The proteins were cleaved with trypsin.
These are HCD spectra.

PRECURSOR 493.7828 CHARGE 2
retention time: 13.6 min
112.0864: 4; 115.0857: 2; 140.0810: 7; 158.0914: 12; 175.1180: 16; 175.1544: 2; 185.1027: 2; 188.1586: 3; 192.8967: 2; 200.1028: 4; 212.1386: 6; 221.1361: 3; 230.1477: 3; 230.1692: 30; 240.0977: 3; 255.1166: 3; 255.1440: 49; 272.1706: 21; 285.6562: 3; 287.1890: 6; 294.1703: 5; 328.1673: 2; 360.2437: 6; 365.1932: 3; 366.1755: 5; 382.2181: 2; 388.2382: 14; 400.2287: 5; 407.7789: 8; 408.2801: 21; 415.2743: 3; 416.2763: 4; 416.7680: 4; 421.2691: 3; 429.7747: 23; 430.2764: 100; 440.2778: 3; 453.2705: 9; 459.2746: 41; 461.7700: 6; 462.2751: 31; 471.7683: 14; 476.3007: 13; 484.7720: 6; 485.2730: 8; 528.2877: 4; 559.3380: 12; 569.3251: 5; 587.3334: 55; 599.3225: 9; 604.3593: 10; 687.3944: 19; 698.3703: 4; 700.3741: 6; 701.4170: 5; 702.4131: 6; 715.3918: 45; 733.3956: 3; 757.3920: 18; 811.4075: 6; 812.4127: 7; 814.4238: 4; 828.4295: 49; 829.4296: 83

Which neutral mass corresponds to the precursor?
Result 985.551 Da; calc: (m/z − 1.00728) × 2.

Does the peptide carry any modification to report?
Yes, namely a TMT 6/10/11-plex tag on the N-terminus.

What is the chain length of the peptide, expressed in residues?
Residue count: 7.

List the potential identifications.
(tmt)-GTAQQPR (0.99)

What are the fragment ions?
112.0864,immonium R-NH3
158.0914,y1-NH3
175.1180,y1
230.1692,tag ion
255.1440,y2-NH3
272.1706,y2
287.1890,b1
360.2437,a2
382.2181,y3-H2O
388.2382,b2
400.2287,y3
459.2746,b3
484.7720,precursor-H2O++
485.2730,precursor-NH3++
528.2877,y4
559.3380,a4
569.3251,b4-H2O
587.3334,b4
599.3225,y5
687.3944,a5
698.3703,b5-NH3
700.3741,y6
715.3918,b5

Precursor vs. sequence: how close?
The calculated m/z equals 493.7827; accordingly, the error equals +0.3 ppm.

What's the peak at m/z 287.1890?
The ion observed at m/z 287.1890 is b1. It represents the first residue (G), charge 1+.